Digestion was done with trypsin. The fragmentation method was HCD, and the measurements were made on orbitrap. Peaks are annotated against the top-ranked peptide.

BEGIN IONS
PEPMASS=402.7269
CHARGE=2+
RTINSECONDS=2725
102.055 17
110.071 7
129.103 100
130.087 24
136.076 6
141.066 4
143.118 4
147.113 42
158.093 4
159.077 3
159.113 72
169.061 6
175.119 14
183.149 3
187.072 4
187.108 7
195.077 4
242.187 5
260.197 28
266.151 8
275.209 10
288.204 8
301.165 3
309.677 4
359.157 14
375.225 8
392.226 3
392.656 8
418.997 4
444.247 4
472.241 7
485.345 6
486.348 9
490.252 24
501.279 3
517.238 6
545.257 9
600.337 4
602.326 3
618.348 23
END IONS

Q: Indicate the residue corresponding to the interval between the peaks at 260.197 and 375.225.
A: The separation is 115.028, consistent with aspartate (D) at residue mass 115.027.

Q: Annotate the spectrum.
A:
ion	m/z
y1	147.11
y2	260.20
y3	375.23
y4	490.25
y5	618.35
y5(2+)	309.68
b2	187.11
b5	545.26
y1-H2O	129.10
y1-NH3	130.09
y2-H2O	242.19
y4-H2O	472.24
y5-H2O	600.34
y5-NH3(2+)	301.17
a2	159.11
int. KN[Deamidated]D	359.16

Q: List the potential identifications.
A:
#1 SVKN[Deamidated]DLK [0.99]

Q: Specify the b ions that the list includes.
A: b2 and b5.

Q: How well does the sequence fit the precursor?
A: The theoretical m/z is 402.7267, which gives an error of +0.5 ppm.

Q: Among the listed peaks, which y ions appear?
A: y1, y2, y3, y4 and y5.